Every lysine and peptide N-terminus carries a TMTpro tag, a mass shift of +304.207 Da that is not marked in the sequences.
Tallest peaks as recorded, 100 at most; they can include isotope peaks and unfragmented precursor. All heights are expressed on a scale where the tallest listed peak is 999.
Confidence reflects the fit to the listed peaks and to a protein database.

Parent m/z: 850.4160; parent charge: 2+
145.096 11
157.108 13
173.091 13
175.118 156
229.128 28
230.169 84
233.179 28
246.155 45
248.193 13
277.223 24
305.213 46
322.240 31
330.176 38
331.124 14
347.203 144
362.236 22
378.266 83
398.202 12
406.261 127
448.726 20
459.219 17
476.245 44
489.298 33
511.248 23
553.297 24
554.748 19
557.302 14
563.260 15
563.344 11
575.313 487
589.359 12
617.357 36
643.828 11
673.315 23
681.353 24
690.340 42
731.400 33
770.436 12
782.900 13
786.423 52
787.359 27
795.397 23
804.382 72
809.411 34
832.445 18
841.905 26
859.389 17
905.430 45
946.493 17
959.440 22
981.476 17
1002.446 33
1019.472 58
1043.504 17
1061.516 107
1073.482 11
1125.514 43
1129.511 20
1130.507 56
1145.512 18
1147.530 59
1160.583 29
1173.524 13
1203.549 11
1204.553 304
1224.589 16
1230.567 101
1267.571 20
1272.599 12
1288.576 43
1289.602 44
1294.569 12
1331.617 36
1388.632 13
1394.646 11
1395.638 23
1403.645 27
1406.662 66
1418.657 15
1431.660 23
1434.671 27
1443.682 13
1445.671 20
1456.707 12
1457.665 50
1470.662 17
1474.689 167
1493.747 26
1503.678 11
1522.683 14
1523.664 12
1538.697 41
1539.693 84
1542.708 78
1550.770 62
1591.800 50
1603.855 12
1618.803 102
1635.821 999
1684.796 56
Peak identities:
- y1+ +R, 175.118
- y2+ +A, 246.155
- y3+ +T, 347.203
- y4+ +E, 476.245
- y5+ +V, 575.313
- y6+ +D, 690.340
- y7+ +N, 804.382
- y8+ +T, 905.430
- y9+ +N, 1019.472
- y10+ +Q, 1147.530
- y11+ +M[+15.9949], 1294.569
- b1+ +T, 406.261
- b2+ +M[+15.9949], 553.297
- b3+ +Q, 681.353
- b4+ +N, 795.397
- b7+ +TND, 1125.514
- b8+ +V, 1224.589
- y1-H2O+, 157.108
- y2-NH3+, 229.128
- y3-NH3+, 330.176
- y4-NH3+, 459.219
- y5-H2O+, 557.302
- y6-NH3+, 673.315
- y7-NH3+, 787.359
- y9-NH3+, 1002.446
- y10-H2O+, 1129.511
- y10-NH3+, 1130.507
- y11-CH4SO+, 1230.567
- b2-CH4SO+, 489.298
- b3-CH4SO+, 617.357
- b4-CH4SO+, 731.400
- b5-CH4SO+, 832.445
- b6-CH4SO+, 946.493
- b7-CH4SO+, 1061.516
- b8-CH4SO+, 1160.583
- a1+, 378.266
- precursor-NH3++, 841.905
- int(TND), 331.124
- tag ion, 305.213
Sequence: TM[+15.9949]QNTNDVETAR
Est. probability: 99%
Modifications: oxidation on M2
Explained intensity: 42%
Bond coverage: 11 of 11
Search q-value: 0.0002
Taxon: Mus musculus
Precursor neutral mass: 1698.817 Da
Order taken from the database: none

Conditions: The material is from Mus musculus. Recorded for this sample: strain: C57BL/6J; genotype: wild type; mixed in run: ages 6, 15, 24 and 30 months. The proteins had been digested by trypsin. The spectra were recorded on Orbitrap Fusion Lumos.